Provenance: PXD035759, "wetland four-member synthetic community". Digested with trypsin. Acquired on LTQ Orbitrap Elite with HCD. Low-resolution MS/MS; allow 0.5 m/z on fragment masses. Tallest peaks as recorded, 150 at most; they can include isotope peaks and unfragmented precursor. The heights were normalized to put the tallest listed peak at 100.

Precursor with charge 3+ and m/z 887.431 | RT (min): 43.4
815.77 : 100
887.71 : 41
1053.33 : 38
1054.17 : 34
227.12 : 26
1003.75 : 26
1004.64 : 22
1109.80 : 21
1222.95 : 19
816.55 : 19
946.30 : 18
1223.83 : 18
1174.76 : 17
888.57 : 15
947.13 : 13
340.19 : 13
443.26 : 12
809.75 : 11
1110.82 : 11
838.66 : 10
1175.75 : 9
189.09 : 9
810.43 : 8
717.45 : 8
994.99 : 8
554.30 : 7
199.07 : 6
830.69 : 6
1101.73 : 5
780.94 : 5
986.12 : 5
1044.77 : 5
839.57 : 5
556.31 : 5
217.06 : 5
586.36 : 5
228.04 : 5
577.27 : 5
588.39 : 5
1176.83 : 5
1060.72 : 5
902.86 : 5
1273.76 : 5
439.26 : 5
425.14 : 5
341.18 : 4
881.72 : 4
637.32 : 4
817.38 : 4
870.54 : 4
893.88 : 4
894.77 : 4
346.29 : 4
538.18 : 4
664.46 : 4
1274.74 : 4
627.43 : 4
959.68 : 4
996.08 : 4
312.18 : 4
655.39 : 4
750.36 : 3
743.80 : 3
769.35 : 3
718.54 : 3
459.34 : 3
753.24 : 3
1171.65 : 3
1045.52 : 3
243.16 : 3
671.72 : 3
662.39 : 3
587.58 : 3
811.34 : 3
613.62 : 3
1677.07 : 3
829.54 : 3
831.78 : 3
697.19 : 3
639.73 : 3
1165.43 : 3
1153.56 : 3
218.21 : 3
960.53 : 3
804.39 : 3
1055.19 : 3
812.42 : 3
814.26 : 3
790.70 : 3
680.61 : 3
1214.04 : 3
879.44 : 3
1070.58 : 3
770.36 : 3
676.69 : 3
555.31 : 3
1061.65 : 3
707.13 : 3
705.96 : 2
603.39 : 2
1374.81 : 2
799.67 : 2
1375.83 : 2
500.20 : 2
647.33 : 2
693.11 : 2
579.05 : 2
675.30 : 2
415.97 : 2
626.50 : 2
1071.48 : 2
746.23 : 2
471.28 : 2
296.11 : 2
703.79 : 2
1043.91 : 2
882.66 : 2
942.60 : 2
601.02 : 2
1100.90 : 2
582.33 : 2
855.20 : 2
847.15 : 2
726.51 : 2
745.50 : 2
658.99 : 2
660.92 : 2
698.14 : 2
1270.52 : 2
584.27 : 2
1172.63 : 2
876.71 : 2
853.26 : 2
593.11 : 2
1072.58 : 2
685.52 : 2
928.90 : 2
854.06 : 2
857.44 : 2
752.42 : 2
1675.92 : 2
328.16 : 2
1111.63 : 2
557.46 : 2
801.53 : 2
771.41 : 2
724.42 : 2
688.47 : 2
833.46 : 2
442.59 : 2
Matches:
1) DTPEIVDSQGDETVNTEIEELKAK 99%
Modified residues: none
Molecular formula: C111H182N28O47
Theoretical neutral mass: 2659.2712 Da
Source protein: Protein GrpE (grpE, B8I306)
Position in protein: 29-52
Measured neutral mass: 2659.271 Da
Peptide ends: one end was not made by the enzyme
Order not fixed by the main ion series: D1-T2, P3-E4, G10-E12, E20-L21, K22-K24
Fragment ions:
189.09  a(2)
217.06  b(2)
346.29  y(3)
443.26  b(4)
556.31  b(5)
557.46  b(5) 13C
588.39  y(5)
655.39  b(6)
717.45  y(6)
718.54  y(6) 13C
809.75  y(14)^2 or y(22)-18^3
815.77  y(22)^3
830.69  y(7)
831.78  y(7) 13C
838.66  y(15)^2
857.44  b(8)
946.30  y(17)^2
959.68  y(8)
960.53  y(8) 13C
1003.75  y(18)^2
1053.33  y(19)^2
1060.72  y(9)
1061.65  y(9) 13C
1109.80  y(20)^2
1174.76  y(10)
1175.75  y(10) 13C
1222.95  y(22)^2
1273.76  y(11)
1274.74  y(11) 13C
1374.81  y(12)
1375.83  y(12) 13C
1675.92  y(15)